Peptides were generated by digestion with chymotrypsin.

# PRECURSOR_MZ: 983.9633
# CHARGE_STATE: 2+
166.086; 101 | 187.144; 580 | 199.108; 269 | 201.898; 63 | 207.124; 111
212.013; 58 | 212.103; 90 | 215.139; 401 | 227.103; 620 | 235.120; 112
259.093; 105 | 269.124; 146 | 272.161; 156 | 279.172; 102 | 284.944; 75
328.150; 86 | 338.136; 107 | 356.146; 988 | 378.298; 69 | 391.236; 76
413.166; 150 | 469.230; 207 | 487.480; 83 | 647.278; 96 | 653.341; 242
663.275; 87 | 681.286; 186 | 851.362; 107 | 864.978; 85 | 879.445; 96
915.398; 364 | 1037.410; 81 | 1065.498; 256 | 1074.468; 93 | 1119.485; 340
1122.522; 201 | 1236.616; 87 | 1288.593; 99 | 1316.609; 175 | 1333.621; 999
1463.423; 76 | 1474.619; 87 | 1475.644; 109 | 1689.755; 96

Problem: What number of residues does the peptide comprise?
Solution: 18 residues in total.

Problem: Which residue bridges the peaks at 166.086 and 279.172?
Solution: Between the peaks lies a gap of 113.086, matching leucine or isoleucine (L/I), for which the residue mass is 113.084.

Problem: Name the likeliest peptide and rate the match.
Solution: TIGFPHPEGEGPNPEEIF - almost certain, 99%

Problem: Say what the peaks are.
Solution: y1+ (166.09), a2+ (187.14), b2+ (215.14), int GPN (269.12), b3+ (272.16), y2+ (279.17), int PEE-H2O (338.14), int PEE (356.15), int PEGE (413.17), int PEEI (469.23), int PHPEGE (647.28), b6+ (653.34), b8+ (879.45), b10+ (1065.50), b11+ (1122.52), b13+ (1333.62)

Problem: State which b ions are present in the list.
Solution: b2, b3, b6, b8, b10, b11 and b13.

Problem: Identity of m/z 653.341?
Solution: The identity of the m/z 653.341 peak is b6+: the first 6 residues (TIGFPH), charge 1+.

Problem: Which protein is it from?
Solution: Protein FRG1 homolog (frg-1, O18282), residues 90 to 107.